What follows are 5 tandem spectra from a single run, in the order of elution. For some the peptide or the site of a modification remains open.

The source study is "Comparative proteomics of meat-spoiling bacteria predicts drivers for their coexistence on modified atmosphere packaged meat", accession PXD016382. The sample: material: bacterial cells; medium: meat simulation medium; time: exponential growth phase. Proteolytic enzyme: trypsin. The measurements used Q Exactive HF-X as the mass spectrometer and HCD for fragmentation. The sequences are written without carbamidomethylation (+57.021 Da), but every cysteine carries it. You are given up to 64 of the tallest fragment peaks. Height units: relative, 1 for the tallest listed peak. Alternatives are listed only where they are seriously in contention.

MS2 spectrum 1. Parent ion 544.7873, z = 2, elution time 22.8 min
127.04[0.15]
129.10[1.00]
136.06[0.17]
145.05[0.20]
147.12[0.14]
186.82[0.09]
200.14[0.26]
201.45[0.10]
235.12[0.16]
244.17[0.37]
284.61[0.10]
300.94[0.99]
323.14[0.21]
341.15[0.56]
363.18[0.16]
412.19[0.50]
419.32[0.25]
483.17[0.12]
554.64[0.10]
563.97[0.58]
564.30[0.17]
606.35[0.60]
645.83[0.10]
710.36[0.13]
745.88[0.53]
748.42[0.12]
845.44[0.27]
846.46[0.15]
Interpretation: [Gln->pyro-Glu]-QTQAAPHQPK (prob. 0.99)
Modified residues: cyclisation to pyroglutamate on the N-terminus; Molecular formula: C47H73N15O15; Calculated mass: 1087.5411 Da
Fragment ions:
127.04[0.15] = none
129.10[1.00] = y1-H2O
136.06[0.17] = none
145.05[0.20] = none
147.12[0.14] = y1
186.82[0.09] = none
200.14[0.26] = none
201.45[0.10] = none
235.12[0.16] = none
244.17[0.37] = y2
284.61[0.10] = none
300.94[0.99] = none
323.14[0.21] = b3-H2O
341.15[0.56] = b3
363.18[0.16] = none
412.19[0.50] = b4
419.32[0.25] = none
483.17[0.12] = none
554.64[0.10] = none
563.97[0.58] = none
564.30[0.17] = none
606.35[0.60] = y5
645.83[0.10] = none
710.36[0.13] = none
745.88[0.53] = none
748.42[0.12] = y7
845.44[0.27] = none
846.46[0.15] = none

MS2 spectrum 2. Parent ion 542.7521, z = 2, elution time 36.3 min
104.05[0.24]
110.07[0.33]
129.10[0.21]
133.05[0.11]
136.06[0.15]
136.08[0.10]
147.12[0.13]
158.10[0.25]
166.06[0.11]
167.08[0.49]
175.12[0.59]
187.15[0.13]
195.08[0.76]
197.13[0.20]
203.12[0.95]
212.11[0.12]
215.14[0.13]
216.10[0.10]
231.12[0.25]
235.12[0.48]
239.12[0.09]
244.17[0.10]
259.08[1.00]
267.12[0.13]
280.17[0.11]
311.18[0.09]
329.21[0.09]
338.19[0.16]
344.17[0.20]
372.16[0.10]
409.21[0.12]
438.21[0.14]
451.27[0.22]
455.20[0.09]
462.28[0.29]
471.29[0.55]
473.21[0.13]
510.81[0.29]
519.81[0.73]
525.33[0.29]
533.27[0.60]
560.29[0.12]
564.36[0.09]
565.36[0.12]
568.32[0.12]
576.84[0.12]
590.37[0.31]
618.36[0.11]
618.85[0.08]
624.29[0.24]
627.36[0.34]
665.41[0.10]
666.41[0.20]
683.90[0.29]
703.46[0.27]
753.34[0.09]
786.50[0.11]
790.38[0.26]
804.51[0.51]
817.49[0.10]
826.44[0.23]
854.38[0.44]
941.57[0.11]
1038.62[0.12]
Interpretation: MVTEWGM[Oxidation]SK (prob. 0.90)
Modified residues: oxidation on M7; Molecular formula: C46H73N11O15S2; Calculated mass: 1083.4729 Da; Source protein: ATP-dependent zinc metalloprotease FtsH (ftsH, A0A1D2KGM4)
Fragment ions:
104.05[0.24] = immonium M
110.07[0.33] = none
129.10[0.21] = y1-H2O
133.05[0.11] = none
136.06[0.15] = none
136.08[0.10] = none
147.12[0.13] = y1
158.10[0.25] = none
166.06[0.11] = none
167.08[0.49] = none
175.12[0.59] = none
187.15[0.13] = none
195.08[0.76] = none
197.13[0.20] = none
203.12[0.95] = a2
212.11[0.12] = none
215.14[0.13] = none
216.10[0.10] = none
231.12[0.25] = b2
235.12[0.48] = none
239.12[0.09] = none
244.17[0.10] = none
259.08[1.00] = none
267.12[0.13] = none
280.17[0.11] = none
311.18[0.09] = none
329.21[0.09] = none
338.19[0.16] = none
344.17[0.20] = none
372.16[0.10] = none
409.21[0.12] = none
438.21[0.14] = y4
451.27[0.22] = none
455.20[0.09] = none
462.28[0.29] = none
471.29[0.55] = none
473.21[0.13] = none
510.81[0.29] = none
519.81[0.73] = none
525.33[0.29] = none
533.27[0.60] = none
560.29[0.12] = y5-CH4SO
564.36[0.09] = none
565.36[0.12] = none
568.32[0.12] = none
576.84[0.12] = none
590.37[0.31] = none
618.36[0.11] = none
618.85[0.08] = none
624.29[0.24] = y5
627.36[0.34] = none
665.41[0.10] = none
666.41[0.20] = none
683.90[0.29] = none
703.46[0.27] = none
753.34[0.09] = y6
786.50[0.11] = none
790.38[0.26] = y7-CH4SO
804.51[0.51] = none
817.49[0.10] = none
826.44[0.23] = none
854.38[0.44] = y7
941.57[0.11] = none
1038.62[0.12] = none

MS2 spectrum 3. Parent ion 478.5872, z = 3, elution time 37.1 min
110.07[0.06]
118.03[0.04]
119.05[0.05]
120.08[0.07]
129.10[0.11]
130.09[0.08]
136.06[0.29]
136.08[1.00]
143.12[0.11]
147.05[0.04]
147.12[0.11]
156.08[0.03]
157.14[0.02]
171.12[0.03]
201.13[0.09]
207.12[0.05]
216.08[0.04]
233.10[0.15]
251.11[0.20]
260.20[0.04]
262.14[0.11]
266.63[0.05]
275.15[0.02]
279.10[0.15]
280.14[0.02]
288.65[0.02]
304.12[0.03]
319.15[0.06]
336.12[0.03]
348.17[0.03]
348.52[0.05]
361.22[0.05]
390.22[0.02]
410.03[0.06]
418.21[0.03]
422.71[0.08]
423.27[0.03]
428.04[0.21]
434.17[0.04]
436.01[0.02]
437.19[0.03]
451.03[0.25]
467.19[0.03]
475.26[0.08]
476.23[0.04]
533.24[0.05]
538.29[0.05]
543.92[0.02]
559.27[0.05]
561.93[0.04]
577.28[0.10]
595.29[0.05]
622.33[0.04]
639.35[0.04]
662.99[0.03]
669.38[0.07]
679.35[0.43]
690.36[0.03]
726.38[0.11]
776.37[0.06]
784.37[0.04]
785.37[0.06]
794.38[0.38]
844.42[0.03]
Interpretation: EVHQTLSTDYIK (prob. 0.99)
Modified residues: none; Molecular formula: C63H100N16O22; Calculated mass: 1432.7198 Da
Fragment ions:
110.07[0.06] = immonium H
118.03[0.04] = none
119.05[0.05] = none
120.08[0.07] = none
129.10[0.11] = y1-H2O
130.09[0.08] = y1-NH3
136.06[0.29] = none
136.08[1.00] = immonium Y
143.12[0.11] = none
147.05[0.04] = none
147.12[0.11] = y1
156.08[0.03] = none
157.14[0.02] = none
171.12[0.03] = none
201.13[0.09] = a2
207.12[0.05] = none
216.08[0.04] = none
233.10[0.15] = none
251.11[0.20] = none
260.20[0.04] = y2
262.14[0.11] = none
266.63[0.05] = none
275.15[0.02] = none
279.10[0.15] = none
280.14[0.02] = none
288.65[0.02] = none
304.12[0.03] = STD internal
319.15[0.06] = none
336.12[0.03] = none
348.17[0.03] = b3-H2O
348.52[0.05] = none
361.22[0.05] = none
390.22[0.02] = none
410.03[0.06] = none
418.21[0.03] = none
422.71[0.08] = none
423.27[0.03] = y3
428.04[0.21] = none
434.17[0.04] = none
436.01[0.02] = none
437.19[0.03] = none
451.03[0.25] = none
467.19[0.03] = STDY internal
475.26[0.08] = none
476.23[0.04] = b4-H2O
533.24[0.05] = none
538.29[0.05] = y4
543.92[0.02] = none
559.27[0.05] = none
561.93[0.04] = none
577.28[0.10] = b5-H2O
595.29[0.05] = b5
622.33[0.04] = none
639.35[0.04] = y5
662.99[0.03] = none
669.38[0.07] = none
679.35[0.43] = none
690.36[0.03] = none
726.38[0.11] = y6
776.37[0.06] = none
784.37[0.04] = none
785.37[0.06] = none
794.38[0.38] = none
844.42[0.03] = none
Looks chimeric with: YDGFNVDK [z=2] - y2 262.14, b2 279.10, b3 336.12, y3 361.22, y4 475.26, y5 622.33, y6 679.35, y7 794.38

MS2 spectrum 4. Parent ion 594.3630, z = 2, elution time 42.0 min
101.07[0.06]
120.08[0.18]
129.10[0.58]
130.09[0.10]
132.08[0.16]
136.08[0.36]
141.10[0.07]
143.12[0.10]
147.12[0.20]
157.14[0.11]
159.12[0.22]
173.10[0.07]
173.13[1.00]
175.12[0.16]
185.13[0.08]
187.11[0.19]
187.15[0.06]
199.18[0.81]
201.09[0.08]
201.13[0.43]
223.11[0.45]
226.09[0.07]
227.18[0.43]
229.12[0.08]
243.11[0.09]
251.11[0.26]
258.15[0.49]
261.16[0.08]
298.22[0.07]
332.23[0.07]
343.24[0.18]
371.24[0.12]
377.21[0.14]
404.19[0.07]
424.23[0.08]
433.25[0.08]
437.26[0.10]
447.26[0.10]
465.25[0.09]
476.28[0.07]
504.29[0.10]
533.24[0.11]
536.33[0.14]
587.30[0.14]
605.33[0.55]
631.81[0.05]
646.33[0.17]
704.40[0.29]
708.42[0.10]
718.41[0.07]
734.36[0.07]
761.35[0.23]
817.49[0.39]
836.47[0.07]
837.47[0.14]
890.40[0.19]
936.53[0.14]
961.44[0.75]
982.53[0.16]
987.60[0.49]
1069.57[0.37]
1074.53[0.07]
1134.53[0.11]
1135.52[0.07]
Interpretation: TVGIIVTAGTQK (prob. 0.99)
Modified residues: none; Molecular formula: C52H94N14O17; Calculated mass: 1186.6921 Da
Fragment ions:
101.07[0.06] = immonium Q
120.08[0.18] = none
129.10[0.58] = y1-H2O
130.09[0.10] = y1-NH3
132.08[0.16] = none
136.08[0.36] = none
141.10[0.07] = none
143.12[0.10] = none
147.12[0.20] = y1
157.14[0.11] = none
159.12[0.22] = none
173.10[0.07] = none
173.13[1.00] = a2
175.12[0.16] = none
185.13[0.08] = none
187.11[0.19] = none
187.15[0.06] = none
199.18[0.81] = none
201.09[0.08] = none
201.13[0.43] = b2
223.11[0.45] = none
226.09[0.07] = none
227.18[0.43] = none
229.12[0.08] = none
243.11[0.09] = none
251.11[0.26] = none
258.15[0.49] = b3
261.16[0.08] = none
298.22[0.07] = none
332.23[0.07] = none
343.24[0.18] = a4
371.24[0.12] = b4
377.21[0.14] = none
404.19[0.07] = none
424.23[0.08] = none
433.25[0.08] = y4
437.26[0.10] = none
447.26[0.10] = none
465.25[0.09] = none
476.28[0.07] = none
504.29[0.10] = y5
533.24[0.11] = none
536.33[0.14] = none
587.30[0.14] = none
605.33[0.55] = none
631.81[0.05] = none
646.33[0.17] = none
704.40[0.29] = y7
708.42[0.10] = none
718.41[0.07] = none
734.36[0.07] = none
761.35[0.23] = none
817.49[0.39] = y8
836.47[0.07] = none
837.47[0.14] = none
890.40[0.19] = none
936.53[0.14] = none
961.44[0.75] = none
982.53[0.16] = none
987.60[0.49] = y10
1069.57[0.37] = none
1074.53[0.07] = none
1134.53[0.11] = none
1135.52[0.07] = none
Looks chimeric with: LLAEDLENDR [z=2] - y1 175.12, b2 227.18, b3 298.22, y3 404.19, y4 533.24, y5 646.33, y6 761.35, y7 890.40, y8 961.44, y9 1074.53

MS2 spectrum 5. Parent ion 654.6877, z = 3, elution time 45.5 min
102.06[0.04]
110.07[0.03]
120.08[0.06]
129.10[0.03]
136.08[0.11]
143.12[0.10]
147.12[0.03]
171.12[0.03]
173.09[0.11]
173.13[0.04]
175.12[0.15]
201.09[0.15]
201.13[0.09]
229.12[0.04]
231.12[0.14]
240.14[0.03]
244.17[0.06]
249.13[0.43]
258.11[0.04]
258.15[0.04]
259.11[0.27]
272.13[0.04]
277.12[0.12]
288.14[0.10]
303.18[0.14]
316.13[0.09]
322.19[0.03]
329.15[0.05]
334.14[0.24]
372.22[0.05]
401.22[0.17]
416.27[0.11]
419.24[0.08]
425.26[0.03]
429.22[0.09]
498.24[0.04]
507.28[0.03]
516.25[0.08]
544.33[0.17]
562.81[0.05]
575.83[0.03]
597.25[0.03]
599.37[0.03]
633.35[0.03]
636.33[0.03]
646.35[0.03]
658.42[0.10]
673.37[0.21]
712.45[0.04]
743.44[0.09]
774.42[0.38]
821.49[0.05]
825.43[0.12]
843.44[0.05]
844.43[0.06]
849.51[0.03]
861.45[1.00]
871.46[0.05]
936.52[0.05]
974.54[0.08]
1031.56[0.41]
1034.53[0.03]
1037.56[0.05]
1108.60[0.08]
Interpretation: KAENIVSEYANPEIGTVK (prob. 0.60); or another sequence or form (prob. 0.40)
Fragment ions:
102.06[0.04] = immonium E
110.07[0.03] = none
120.08[0.06] = none
129.10[0.03] = y1-H2O
136.08[0.11] = immonium Y
143.12[0.10] = none
147.12[0.03] = y1
171.12[0.03] = none
173.09[0.11] = none
173.13[0.04] = none
175.12[0.15] = none
201.09[0.15] = none
201.13[0.09] = none
229.12[0.04] = none
231.12[0.14] = none
240.14[0.03] = none
244.17[0.06] = none
249.13[0.43] = none
258.11[0.04] = none
258.15[0.04] = none
259.11[0.27] = none
272.13[0.04] = none
277.12[0.12] = none
288.14[0.10] = none
303.18[0.14] = none
316.13[0.09] = none
322.19[0.03] = none
329.15[0.05] = none
334.14[0.24] = none
372.22[0.05] = y7++
401.22[0.17] = none
416.27[0.11] = none
419.24[0.08] = none
425.26[0.03] = none
429.22[0.09] = none
498.24[0.04] = none
507.28[0.03] = none
516.25[0.08] = none
544.33[0.17] = none
562.81[0.05] = none
575.83[0.03] = none
597.25[0.03] = none
599.37[0.03] = none
633.35[0.03] = none
636.33[0.03] = none
646.35[0.03] = none
658.42[0.10] = none
673.37[0.21] = none
712.45[0.04] = none
743.44[0.09] = y7
774.42[0.38] = none
821.49[0.05] = none
825.43[0.12] = none
843.44[0.05] = none
844.43[0.06] = none
849.51[0.03] = none
861.45[1.00] = none
871.46[0.05] = b8
936.52[0.05] = none
974.54[0.08] = none
1031.56[0.41] = none
1034.53[0.03] = b9
1037.56[0.05] = none
1108.60[0.08] = none
Looks chimeric with: EFGLSTEQLQR [z=2] - y1 175.12, b2 277.12, y2 303.18, b3 334.14, y3 416.27, y4 544.33, y5 673.37, y6 774.42, y7 861.45, y8 974.54, y9 1031.56